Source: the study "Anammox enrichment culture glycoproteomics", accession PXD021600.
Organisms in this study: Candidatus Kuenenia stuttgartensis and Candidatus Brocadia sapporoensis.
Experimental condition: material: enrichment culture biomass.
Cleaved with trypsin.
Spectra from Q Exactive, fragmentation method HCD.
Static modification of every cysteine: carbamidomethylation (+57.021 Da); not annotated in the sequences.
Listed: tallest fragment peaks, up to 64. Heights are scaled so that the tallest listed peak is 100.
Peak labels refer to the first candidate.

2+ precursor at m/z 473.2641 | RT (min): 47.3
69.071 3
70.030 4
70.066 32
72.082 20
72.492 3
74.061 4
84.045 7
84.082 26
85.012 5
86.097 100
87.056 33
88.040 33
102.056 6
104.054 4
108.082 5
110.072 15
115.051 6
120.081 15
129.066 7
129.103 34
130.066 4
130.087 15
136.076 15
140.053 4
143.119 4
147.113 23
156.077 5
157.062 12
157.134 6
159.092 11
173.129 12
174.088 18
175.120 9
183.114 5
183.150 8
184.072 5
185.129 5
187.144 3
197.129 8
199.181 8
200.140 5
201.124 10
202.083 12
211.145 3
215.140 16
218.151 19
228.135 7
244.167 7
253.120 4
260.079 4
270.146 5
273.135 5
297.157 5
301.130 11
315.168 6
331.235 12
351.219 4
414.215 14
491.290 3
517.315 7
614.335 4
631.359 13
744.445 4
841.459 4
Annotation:
y1: 147.113
y2: 218.151
y3: 331.235
y4: 517.315
y5: 631.359
y6: 744.445
b2: 202.083
b3: 315.168
y1-H2O: 129.103
y1-NH3: 130.087
y2-H2O: 200.140
y2-NH3: 201.124
y5-NH3: 614.335
b2-H2O: 184.072
b3-H2O: 297.157
a1: 87.056
a2: 174.088
LA-CO internal: 157.134
LA internal: 185.129
IN internal: 228.135
NW-CO internal: 273.135
NW internal: 301.130
INW internal: 414.215
imm. K-NH3: 84.082
imm. L/I: 86.097
imm. W: 159.092
Putative IDs:
  NSINWLAK | 0.99
Modifications: none
Matched intensity: 57%
Bonds covered: 6 of 7
Measured neutral mass: 944.514 Da
Stretches of unproven order: N1-S2